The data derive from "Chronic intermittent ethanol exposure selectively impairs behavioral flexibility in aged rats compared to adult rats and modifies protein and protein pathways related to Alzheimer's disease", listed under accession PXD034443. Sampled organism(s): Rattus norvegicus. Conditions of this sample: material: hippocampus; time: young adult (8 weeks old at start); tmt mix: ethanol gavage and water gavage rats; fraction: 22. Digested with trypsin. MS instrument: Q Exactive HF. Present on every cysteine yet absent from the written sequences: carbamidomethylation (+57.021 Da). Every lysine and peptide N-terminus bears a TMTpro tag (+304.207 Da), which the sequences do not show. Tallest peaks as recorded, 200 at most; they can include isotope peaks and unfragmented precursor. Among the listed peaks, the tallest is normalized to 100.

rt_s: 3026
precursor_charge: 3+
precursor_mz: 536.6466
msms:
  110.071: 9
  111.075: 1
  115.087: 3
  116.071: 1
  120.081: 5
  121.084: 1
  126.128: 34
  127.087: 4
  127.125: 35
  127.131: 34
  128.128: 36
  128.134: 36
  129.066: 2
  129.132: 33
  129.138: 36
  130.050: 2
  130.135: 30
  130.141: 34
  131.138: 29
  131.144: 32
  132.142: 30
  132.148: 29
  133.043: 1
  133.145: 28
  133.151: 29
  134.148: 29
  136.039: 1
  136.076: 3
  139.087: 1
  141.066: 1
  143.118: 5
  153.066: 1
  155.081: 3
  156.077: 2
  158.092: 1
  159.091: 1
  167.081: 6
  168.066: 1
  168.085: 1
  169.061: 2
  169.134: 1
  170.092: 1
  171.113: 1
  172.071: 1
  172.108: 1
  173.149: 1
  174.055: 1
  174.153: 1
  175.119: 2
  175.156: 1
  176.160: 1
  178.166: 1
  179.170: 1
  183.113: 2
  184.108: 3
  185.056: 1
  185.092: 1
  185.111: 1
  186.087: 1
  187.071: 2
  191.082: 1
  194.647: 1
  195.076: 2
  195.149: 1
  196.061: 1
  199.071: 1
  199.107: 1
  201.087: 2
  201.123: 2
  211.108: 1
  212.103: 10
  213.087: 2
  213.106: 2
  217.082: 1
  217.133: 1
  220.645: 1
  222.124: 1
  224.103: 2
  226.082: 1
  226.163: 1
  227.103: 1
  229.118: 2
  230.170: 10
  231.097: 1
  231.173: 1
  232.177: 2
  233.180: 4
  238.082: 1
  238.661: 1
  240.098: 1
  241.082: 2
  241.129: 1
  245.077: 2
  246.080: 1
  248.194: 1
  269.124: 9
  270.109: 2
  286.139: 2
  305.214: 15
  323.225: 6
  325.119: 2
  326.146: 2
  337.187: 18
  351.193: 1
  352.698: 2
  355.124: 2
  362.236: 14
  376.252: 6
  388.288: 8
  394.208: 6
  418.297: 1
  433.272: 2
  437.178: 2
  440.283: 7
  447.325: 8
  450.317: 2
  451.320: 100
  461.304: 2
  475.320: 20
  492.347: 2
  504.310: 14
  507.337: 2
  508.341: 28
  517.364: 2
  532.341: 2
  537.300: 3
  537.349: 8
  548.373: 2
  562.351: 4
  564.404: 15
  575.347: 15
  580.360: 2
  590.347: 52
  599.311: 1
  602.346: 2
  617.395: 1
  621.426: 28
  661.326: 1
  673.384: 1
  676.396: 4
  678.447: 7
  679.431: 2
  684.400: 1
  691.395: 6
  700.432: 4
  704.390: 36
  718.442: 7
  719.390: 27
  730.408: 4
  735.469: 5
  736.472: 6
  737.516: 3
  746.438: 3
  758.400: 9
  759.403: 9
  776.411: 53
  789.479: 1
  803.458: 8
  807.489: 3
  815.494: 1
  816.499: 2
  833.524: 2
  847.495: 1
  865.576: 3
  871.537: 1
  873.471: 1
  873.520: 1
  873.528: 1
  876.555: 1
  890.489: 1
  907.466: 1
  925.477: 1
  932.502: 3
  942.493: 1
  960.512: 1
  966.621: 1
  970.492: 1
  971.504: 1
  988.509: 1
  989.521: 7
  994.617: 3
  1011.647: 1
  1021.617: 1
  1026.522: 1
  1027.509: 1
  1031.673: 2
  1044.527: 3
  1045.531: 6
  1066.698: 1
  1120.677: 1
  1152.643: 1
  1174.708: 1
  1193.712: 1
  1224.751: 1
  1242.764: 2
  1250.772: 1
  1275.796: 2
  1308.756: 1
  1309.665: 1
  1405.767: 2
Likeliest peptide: GIDEGPNGLK [0.99]
Modifications: only the fixed ones; Chemical formula: C58[13C]14H120N14[15N]4O22; Cleavages seen: 9 of 9; From protein: Glycerol-3-phosphate dehydrogenase [NAD(+)], cytoplasmic (Gpd1, O35077); Residues: 121-130; Measured neutral mass: 1606.918 Da; Stretches of unproven order: none
Interpreted peaks:
126.128  reporter
127.087  GP-28 internal
127.125  reporter
127.131  reporter
128.128  reporter
128.134  reporter
129.132  reporter
129.138  reporter
130.135  reporter
130.141  reporter
131.138  reporter
131.144  reporter
132.142  reporter
132.148  reporter
133.145  reporter
133.151  reporter
134.148  reporter
143.118  GL-28 internal
155.081  GP internal
169.061  EG-18 internal
171.113  GL internal
172.071  NG internal
184.108  PN-28 internal
185.111  PN-28 internal isotope
187.071  EG internal
201.123  ID-28 internal
212.103  PN internal
213.106  PN internal isotope
217.082  DE-28 internal
226.163  y1^2+
229.118  ID internal
245.077  DE internal
246.080  DE internal isotope
269.124  GPN internal
305.214  intact tag
326.146  GPNG internal
362.236  b1
447.325  a2
451.320  y1
475.320  b2
562.351  a3
564.404  y2
590.347  b3
621.426  y3
691.395  a4
718.442  y4-17
719.390  b4
735.469  y4
758.400  b5-18
759.403  b5-18 isotope
776.411  b5
815.494  y5-17
873.471  b6
1026.522  b8-18
1027.509  b8-17
1044.527  b8